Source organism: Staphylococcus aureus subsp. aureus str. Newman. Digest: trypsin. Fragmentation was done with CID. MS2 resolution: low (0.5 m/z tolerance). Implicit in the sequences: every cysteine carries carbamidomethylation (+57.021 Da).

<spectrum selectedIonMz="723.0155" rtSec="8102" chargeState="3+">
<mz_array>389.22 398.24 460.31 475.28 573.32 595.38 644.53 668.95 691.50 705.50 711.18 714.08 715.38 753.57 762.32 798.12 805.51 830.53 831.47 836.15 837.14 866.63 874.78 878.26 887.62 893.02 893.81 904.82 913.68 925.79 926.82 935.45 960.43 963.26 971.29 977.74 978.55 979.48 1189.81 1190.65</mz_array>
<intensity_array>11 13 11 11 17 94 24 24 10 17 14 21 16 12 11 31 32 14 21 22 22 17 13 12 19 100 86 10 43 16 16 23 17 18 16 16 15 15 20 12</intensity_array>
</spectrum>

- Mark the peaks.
  389.22 = y3, 460.31 = y4, 573.32 = y5, 644.53 = y6, 715.38 = y7, 830.53 = y8, 977.74 = y9, 1189.81 = y11, 595.38 = y11++, 668.95 = y12++, 805.51 = y15++, 913.68 = y17++, 963.26 = y18++, 831.47 = b8, 762.32 = b14++, 798.12 = b15++, 925.79 = b18++, 753.57 = b14-H2O++

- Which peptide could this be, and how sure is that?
  EIVSEGTDFPDFDAALAAYK(+8)
Assignment confidence: secure, 99%

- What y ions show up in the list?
  y3, y4, y5, y6, y7, y8, y9, y11, y12, y15, y17 and y18.

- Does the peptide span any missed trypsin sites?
  None present.

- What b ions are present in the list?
  b8, b14, b15 and b18.